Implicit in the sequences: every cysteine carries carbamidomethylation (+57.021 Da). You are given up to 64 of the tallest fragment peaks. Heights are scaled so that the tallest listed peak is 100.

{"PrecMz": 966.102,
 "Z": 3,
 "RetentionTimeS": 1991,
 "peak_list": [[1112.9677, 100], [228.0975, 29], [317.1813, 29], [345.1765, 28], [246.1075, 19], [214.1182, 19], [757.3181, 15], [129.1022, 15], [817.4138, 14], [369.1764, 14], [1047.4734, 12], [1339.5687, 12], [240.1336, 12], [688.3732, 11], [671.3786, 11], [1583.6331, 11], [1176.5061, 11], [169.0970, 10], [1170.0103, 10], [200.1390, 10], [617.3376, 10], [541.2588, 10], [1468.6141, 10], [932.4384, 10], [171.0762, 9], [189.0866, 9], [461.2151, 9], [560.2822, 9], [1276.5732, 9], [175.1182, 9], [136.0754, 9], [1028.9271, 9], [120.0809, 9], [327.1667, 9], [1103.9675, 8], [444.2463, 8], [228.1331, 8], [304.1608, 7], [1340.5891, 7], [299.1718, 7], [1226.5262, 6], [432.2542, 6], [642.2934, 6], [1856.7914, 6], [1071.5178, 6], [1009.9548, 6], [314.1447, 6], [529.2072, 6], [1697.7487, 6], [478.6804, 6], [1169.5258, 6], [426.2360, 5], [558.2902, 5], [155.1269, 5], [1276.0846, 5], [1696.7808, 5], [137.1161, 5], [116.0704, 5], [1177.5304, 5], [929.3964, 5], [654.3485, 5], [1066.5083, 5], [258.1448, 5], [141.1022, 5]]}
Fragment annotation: y1 at 175.1182, y2 at 304.1608, y3 at 432.2542, y5 at 617.3376, y6 at 688.3732, y7 at 817.4138, y8 at 932.4384, y9 at 1047.4734, y10 at 1176.5061, y11 at 1339.5687, y12 at 1468.6141, y13 at 1583.6331, y15 at 1856.7914, y17++ at 1028.9271, y19++ at 1112.9677, y20++ at 1169.5258, y21++ at 1226.5262, y22++ at 1276.0846, b2 at 189.0866, b3 at 246.1075, b4 at 345.1765, b5 at 444.2463, b6 at 558.2902, b7 at 671.3786, y19-H2O++ at 1103.9675, b2-H2O at 171.0762, b3-H2O at 228.0975, b4-H2O at 327.1667, b5-H2O at 426.2360, b6-NH3 at 541.2588, b7-NH3 at 654.3485, a4 at 317.1813, int(PA-CO) at 141.1022, int(PA) at 169.0970, int(NI-CO) at 200.1390, int(VN) at 214.1182, int(NI) at 228.1331, int(PAA) at 240.1336, int(KE) at 258.1448, int(PAAE) at 369.1764, int(PAAEC) at 529.2072, int(PAAECL) at 642.2934, immonium Y at 136.0754
Suggested sequence: STGVVNIPAAECLDEYEDDEAGQKER selected as M+1
How sure: 90%
Molecular formula: C119H187N33O49S
Calculated mass: 2894.2876 Da
Intensity explained: 78%
Backbone bonds with an ion: 20 of 25
Taxon: Homo sapiens
Observed mass: 2895.284 Da (M+1 peak)
Residues the ladder does not order: S1-T2, P8-A9, A10-E11, C12-L13, G22-Q23

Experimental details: Sample organism: Homo sapiens. Sample details: material: primary proximal tubular epithelial cells; method: SILAC spike-in (heavy reference), Q Exactive. The peptide ions were fragmented by HCD.